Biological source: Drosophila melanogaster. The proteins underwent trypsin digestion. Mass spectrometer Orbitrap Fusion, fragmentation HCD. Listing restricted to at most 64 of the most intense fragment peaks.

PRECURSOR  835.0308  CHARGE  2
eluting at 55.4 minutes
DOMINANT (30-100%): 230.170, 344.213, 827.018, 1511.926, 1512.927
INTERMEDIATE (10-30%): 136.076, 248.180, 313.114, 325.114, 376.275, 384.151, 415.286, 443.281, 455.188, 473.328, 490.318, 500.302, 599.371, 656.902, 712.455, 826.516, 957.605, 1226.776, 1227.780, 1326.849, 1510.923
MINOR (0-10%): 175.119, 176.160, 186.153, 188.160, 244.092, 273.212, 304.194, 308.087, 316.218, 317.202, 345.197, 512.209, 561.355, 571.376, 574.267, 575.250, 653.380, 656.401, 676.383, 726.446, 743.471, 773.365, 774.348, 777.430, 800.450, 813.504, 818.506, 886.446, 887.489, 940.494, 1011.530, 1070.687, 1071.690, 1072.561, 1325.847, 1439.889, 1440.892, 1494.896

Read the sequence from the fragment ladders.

Taking the precursor at m/z 835.0308 with its charge of 2+, we get a neutral mass of 1668.047 Da.

y-ion series, C-terminus onward, starting at 19.018 (water plus a proton):
y1 376.275: +357.257 = K(+229.16)
y2 473.328: +97.053 = P
y4 743.471: +270.143 = a gap that could be N + R
y6 957.605: +214.134 = a gap that could be L/I + T
y7 1070.687: +113.082 = L/I
y ion 1226.776: +156.089 = a gap that could be R, or G + V
y ion 1325.847: +99.071 = V
How far from the last y ion to MH+? 343.21 = N with the terminal +229.16

b series read N-terminus first; origin at a proton (1.007):
b1 344.213: +343.206 = N with the terminal +229.16
b2 443.281: +99.068 = V
b3 500.302: +57.021 = G
b4 599.371: +99.069 = V
b5 712.455: +113.084 = L/I
b6 813.504: +101.049 = T

From b 813.504, y 743.471 and the neutral mass: 113.09 = L/I

Partial sequence: [+229.1629]-NVGVLTL<gap 270.143>PK[+229.1629]. Any L could be I.

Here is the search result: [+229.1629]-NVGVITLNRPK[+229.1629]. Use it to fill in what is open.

- NR: calculated 270.144, observed 270.143
The peptide's calculated mass is 1668.045 Da.

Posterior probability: 0.99
Peak identities: tag ion 230.170, a1+ 316.218, b1+ 344.213, y1+ 376.275, a2+ 415.286, b2+ 443.281, y2+ 473.328, b3+ 500.302, a4+ 571.376, b4+ 599.371, b5+ 712.455, y4-NH3+ 726.446, y4+ 743.471, b6+ 813.504, precursor-NH3++ 826.516, precursor-NH3++ isotope 827.018, y6+ 957.605, y7+ 1070.687, y7+ isotope 1071.690, y9+ 1226.776, y9+ isotope 1227.780, y10+ 1325.847, y10+ isotope 1326.849